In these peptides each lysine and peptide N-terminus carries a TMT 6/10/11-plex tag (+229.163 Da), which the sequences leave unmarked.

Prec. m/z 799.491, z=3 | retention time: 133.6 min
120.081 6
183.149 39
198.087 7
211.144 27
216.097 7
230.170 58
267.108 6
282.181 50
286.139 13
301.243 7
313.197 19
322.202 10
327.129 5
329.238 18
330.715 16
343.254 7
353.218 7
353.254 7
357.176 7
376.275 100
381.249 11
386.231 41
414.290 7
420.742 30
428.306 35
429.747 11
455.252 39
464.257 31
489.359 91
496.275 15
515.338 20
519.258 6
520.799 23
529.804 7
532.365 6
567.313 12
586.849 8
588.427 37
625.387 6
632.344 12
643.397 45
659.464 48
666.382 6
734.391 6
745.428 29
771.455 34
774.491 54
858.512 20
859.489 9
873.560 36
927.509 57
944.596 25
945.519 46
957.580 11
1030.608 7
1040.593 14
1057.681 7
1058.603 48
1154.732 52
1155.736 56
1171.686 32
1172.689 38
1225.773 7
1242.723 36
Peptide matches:
1) VVSQQSSLLAPIAVDAVLK (prob. 99%)
PTMs: only the fixed ones; Chemical formula: C103[13C]8H192N24[15N]2O31; Theoretical neutral mass: 2395.4456 Da; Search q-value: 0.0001; From protein: T-complex protein 1 subunit delta (CCT4, Q9VK69); Residues: 168-186; Order not fixed by the main ion series: none
Peak annotations: 183.149 -> internal PI-CO | 198.087 -> internal SQ-H2O | 211.144 -> internal PI | 216.097 -> internal SQ | 230.170 -> intact tag | 282.181 -> internal LAP | 286.139 -> internal AVD | 301.243 -> a1 | 329.238 -> b1 | 353.218 -> internal APIA | 357.176 -> internal AVDA | 376.275 -> y1 | 381.249 -> internal PIAV | 428.306 -> b2 | 489.359 -> y2 | 496.275 -> internal PIAVD | 515.338 -> b3 | 567.313 -> internal PIAVDA | 588.427 -> y3 | 625.387 -> b4-H2O | 643.397 -> b4 | 659.464 -> y4 | 771.455 -> b5 | 774.491 -> y5 | 873.560 -> y6 | 927.509 -> b7-H2O | 944.596 -> y7 | 945.519 -> b7 | 1030.608 -> a8 | 1040.593 -> b8-H2O | 1057.681 -> y8 | 1058.603 -> b8 | 1154.732 -> y9 | 1155.736 -> y9 iso1 | 1171.686 -> b9 | 1172.689 -> b9 iso1 | 1225.773 -> y10 | 1242.723 -> b10

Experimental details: The origin of the sample is Drosophila melanogaster. The protease here was trypsin. Spectra were acquired by HCD fragmentation; the instrument was Orbitrap Fusion.